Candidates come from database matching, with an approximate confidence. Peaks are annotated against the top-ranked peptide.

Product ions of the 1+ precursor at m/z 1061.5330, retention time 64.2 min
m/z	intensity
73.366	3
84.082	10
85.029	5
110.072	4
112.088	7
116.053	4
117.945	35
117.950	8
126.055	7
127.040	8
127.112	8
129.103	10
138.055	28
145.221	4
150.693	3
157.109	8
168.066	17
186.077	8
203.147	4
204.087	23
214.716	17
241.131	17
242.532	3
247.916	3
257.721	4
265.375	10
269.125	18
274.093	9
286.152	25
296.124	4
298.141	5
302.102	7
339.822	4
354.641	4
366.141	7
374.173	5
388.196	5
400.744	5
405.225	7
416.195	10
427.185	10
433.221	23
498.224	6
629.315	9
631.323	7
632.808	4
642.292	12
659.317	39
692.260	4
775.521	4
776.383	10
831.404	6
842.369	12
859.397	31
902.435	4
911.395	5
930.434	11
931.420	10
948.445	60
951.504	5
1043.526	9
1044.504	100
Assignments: {"629.315": "y6", "776.383": "y7", "286.152": "b2", "433.221": "b3", "659.317": "b5", "859.397": "b7", "930.434": "b8", "642.292": "b5-NH3", "842.369": "b7-NH3", "405.225": "a3", "631.323": "a5", "831.404": "a7", "902.435": "a8", "1043.526": "prec-H2O", "1044.504": "prec-NH3", "298.141": "internal PEA", "374.173": "internal EFP", "427.185": "internal PEAE", "498.224": "internal PEAEA", "112.088": "imm. R-NH3"}
Top candidate: REFPEAEAL 99%
PTMs: none; Molecular formula: C47H72N12O16; Monoisotopic mass: 1060.5189 Da; Precursor mass error: +6.4 ppm; Share of listed intensity explained: 45%; Cleavages seen: 5 of 8; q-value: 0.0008; Taxon: Homo sapiens; Order not fixed by the main ion series: R1-E2, P4-E5, A6-E7

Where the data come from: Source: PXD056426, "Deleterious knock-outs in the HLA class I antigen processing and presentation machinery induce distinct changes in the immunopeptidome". The material is from Homo sapiens. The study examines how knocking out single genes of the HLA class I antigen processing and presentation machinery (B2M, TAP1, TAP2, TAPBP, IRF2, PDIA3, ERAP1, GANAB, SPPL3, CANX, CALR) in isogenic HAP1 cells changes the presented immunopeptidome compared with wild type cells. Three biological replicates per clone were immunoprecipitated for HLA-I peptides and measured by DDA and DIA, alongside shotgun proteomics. Conditions of this sample: strain: HAP1; material: cultured cells; extract: HLA class I immunopeptides (W6/32 immunoprecipitation). Keep in mind that nobody digested this sample with a protease before measuring it. Spectra were acquired by HCD fragmentation; the instrument was Q Exactive HF.